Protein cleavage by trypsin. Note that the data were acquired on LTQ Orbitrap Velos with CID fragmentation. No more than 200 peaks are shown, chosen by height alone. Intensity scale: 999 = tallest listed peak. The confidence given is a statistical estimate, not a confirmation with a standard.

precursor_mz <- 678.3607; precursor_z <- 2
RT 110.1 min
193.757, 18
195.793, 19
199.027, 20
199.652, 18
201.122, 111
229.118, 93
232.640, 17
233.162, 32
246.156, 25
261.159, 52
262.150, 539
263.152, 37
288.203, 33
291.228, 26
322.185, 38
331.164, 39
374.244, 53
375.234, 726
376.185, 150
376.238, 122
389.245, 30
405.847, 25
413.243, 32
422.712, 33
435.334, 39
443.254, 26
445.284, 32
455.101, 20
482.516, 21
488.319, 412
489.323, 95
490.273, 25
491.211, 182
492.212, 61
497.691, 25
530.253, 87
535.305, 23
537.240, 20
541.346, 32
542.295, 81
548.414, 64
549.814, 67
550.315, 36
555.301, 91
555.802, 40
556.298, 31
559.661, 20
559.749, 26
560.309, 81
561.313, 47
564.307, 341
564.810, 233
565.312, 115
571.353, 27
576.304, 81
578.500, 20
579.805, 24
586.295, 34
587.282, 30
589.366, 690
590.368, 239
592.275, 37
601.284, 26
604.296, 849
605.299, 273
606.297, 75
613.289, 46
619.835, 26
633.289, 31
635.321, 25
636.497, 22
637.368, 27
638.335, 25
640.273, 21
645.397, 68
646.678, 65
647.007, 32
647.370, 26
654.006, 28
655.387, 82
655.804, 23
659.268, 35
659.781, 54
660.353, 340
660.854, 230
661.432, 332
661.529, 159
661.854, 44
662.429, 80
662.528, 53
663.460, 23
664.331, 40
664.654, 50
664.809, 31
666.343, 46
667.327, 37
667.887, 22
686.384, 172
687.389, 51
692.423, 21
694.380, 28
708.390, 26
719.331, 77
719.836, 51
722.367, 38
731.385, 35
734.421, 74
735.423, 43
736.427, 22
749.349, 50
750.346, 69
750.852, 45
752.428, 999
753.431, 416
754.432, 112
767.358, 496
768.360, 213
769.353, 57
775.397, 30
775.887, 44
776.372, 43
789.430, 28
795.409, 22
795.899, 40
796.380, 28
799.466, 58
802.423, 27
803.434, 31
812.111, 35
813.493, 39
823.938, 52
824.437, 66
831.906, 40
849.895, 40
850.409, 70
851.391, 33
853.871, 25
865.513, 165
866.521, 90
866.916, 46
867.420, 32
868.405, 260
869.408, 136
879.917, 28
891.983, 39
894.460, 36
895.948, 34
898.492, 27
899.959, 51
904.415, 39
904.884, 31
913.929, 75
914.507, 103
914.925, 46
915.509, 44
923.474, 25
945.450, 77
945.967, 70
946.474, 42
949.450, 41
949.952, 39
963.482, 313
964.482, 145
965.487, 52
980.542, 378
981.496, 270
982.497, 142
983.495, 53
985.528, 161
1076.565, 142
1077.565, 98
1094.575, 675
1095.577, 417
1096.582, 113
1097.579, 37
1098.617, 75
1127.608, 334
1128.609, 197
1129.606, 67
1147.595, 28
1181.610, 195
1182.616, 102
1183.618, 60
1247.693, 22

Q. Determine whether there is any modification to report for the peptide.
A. No modifications to list.

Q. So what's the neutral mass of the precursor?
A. 1354.707 Da, obtained as 2 × (m/z − 1.00728).

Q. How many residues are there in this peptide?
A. The peptide is 11 residues long.

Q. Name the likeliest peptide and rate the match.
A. {"DLFDLYTILSR": 0.99}

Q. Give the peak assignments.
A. y6 (752.428) | b5 (604.296) | y3 (375.234) | y5 (589.366) | b9 (1094.575) | y2 (262.150) | b6 (767.358) | b9 13C (1095.577) | y6 13C (753.431) | y4 (488.319) | y8 (980.542) | y9²⁺ (564.307) | y9 (1127.608) | b8-H2O (963.482) | b5 13C (605.299) | b8 (981.496) | b7 (868.405) | y5 13C (590.368) | y9²⁺ 13C (564.810) | b6 13C (768.360) | y9 13C (1128.609) | b10 (1181.610) | b4 (491.211) | y7 (865.513) | b3 (376.185) | b8-H2O 13C (964.482) | b8 13C (982.497) | b9-H2O (1076.565) | b7 13C (869.408) | y3 13C (376.238) | y9²⁺ 13C2 (565.312) | b9 13C2 (1096.582) | y6 13C2 (754.432) | a2 (201.122) | b10 13C (1182.616) | b9-H2O 13C (1077.565) | y4 13C (489.323) | b2 (229.118) | y9-H2O²⁺ (555.301) | y7 13C (866.521) | a5 (576.304) | y6-H2O (734.421) | y9 13C2 (1129.606) | b4 13C (492.212) | b10 13C2 (1183.618) | b8 13C2 (983.495) | b8-H2O 13C2 (965.487) | int(LF) (261.159) | b6-H2O (749.349) | y6-H2O 13C (735.423) | y9-H2O²⁺ 13C (555.802) | y2 13C (263.152) | b9 13C3 (1097.579) | y9-H2O²⁺ 13C2 (556.298) | y5-H2O (571.353) | y6-H2O 13C2 (736.427)

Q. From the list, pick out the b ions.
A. b2, b3, b4, b5, b6, b7, b8, b9 and b10.

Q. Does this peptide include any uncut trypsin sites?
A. Zero.